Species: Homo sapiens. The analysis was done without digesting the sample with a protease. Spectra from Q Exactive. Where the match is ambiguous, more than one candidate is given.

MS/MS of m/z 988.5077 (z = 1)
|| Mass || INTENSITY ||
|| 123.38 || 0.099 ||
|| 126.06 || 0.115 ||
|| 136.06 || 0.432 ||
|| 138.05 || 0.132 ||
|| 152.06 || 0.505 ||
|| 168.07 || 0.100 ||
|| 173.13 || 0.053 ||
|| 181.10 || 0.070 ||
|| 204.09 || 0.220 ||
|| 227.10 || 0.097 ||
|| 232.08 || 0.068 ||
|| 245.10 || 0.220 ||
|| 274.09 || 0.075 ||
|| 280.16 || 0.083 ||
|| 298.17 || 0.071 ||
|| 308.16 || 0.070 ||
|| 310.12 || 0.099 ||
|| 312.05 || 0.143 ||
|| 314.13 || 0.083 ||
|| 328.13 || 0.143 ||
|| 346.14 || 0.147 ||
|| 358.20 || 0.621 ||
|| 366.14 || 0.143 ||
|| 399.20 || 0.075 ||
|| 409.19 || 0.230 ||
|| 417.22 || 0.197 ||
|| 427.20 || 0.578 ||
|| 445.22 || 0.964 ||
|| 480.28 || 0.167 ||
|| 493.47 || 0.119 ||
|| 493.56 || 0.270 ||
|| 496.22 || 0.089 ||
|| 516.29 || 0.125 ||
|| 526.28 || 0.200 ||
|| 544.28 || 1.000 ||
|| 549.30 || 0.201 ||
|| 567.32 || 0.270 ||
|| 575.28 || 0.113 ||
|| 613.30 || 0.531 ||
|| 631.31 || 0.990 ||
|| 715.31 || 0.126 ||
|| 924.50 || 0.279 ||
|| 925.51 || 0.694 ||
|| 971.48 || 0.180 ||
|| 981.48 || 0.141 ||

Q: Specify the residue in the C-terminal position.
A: Leucine or isoleucine, written L/I.

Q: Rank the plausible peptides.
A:
#1 M(+15.99)PTVVSPEL	0.99

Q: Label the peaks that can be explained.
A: 181.10: b2-CH4SO+ | 227.10: int(PE) | 245.10: b2+ | 280.16: int(PTV-H2O) | 298.17: int(PTV) | 314.13: int(SPE) | 346.14: b3+ | 358.20: y3+ | 427.20: b4-H2O+ | 480.28: b5-CH4SO+ | 516.29: a5+ | 526.28: b5-H2O+ | 544.28: b5+ | 567.32: b6-CH4SO+ | 613.30: b6-H2O+ | 631.31: b6+ | 924.50: p-CH4SO+ | 971.48: p-NH3+

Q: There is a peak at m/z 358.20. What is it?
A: m/z 358.20: y3+, the last 3 residues (PEL), charge 1+.

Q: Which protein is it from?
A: 1-phosphatidylinositol 3-phosphate 5-kinase (PIKFYVE, Q9Y2I7), residues 2063 to 2071.

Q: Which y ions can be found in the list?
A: y3.